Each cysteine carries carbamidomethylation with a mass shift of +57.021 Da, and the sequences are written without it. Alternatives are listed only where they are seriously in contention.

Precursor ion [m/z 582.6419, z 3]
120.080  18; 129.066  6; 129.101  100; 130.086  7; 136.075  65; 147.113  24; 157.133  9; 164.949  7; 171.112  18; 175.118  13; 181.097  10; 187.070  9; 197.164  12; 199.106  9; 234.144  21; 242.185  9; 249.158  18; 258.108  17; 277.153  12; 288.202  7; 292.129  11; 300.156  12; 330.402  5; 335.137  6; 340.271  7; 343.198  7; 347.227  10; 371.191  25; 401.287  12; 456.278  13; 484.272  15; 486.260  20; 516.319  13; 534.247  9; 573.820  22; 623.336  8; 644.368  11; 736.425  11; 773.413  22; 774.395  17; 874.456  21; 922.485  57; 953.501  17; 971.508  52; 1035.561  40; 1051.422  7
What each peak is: 175.118 -> y1 +R | 288.202 -> y2 +L | 401.287 -> y3 +I | 516.319 -> y4 +D | 644.368 -> y5 +Q | 773.413 -> y6 +E | 874.456 -> y7 +T | 971.508 -> y8 +P | 486.260 -> y8^2 | 171.112 -> b2 +LG | 300.156 -> b3 +E | 371.191 -> b4 +A | 484.272 -> b5 +I | 953.501 -> y8-H2O | 343.198 -> a4 | 456.278 -> a5 | 258.108 -> internal GEA | 136.075 -> Imm-Y
Candidate sequences:
* LGEAIYQPTEQDILR (99%)
PTMs: none
Explained intensity: 43%
Protein match: Guanine nucleotide-binding protein G(o) subunit alpha (goa-1, P51875)
Species: Caenorhabditis elegans
Residues whose order the peaks leave open: L1-G2, Y6-Q7

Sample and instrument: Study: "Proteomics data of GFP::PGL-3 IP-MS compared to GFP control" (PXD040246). Source organism: Caenorhabditis elegans. Sample details: material: embryos; treatment: heat stress (26 °C); extract: GFP-Trap immunoprecipitation. Proteins were digested with trypsin. Instrument: Orbitrap Exploris 480, HCD.